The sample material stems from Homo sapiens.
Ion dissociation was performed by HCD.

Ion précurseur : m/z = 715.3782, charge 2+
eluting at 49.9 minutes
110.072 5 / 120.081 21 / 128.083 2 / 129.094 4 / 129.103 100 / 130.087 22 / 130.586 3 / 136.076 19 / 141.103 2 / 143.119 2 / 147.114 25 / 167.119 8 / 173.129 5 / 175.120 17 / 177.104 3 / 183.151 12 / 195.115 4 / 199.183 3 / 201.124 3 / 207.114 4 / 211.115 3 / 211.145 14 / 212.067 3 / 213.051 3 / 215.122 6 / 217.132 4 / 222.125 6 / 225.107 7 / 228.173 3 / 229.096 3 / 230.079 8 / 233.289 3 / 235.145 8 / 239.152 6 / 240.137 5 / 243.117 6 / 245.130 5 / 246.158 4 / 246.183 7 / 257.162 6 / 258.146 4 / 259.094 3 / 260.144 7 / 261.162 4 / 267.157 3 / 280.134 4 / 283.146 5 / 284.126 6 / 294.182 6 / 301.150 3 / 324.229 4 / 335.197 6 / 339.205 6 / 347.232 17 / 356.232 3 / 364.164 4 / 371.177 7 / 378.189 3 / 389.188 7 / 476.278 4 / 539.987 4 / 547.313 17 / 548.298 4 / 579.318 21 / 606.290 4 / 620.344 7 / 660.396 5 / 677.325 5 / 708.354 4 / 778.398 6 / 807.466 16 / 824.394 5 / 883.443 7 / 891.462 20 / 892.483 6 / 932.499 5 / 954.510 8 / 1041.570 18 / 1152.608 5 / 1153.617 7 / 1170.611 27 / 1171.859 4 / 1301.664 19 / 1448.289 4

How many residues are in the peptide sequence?
Residue count: 12.

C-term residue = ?
Lysine [K].

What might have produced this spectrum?
KMESFFLGETLK
Match confidence: 0.99

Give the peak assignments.
120.081 (imm F), 129.103 (y1-H2O), 130.087 (y1-NH3), 147.114 (y1), 243.117 (b2-NH3), 260.144 (b2), 371.177 (b3-H2O), 389.188 (b3), 547.313 (y5), 660.396 (y6), 807.466 (y7), 883.443 (b7), 1041.570 (y9), 1152.608 (y10-H2O), 1153.617 (y10-H2O iso1), 1170.611 (y10), 1301.664 (y11)

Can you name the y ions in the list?
y1, y5, y6, y7, y9, y10 and y11.

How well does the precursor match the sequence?
The error is +6.7 ppm relative to the theoretical m/z of 715.3734.

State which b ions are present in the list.
b2, b3 and b7.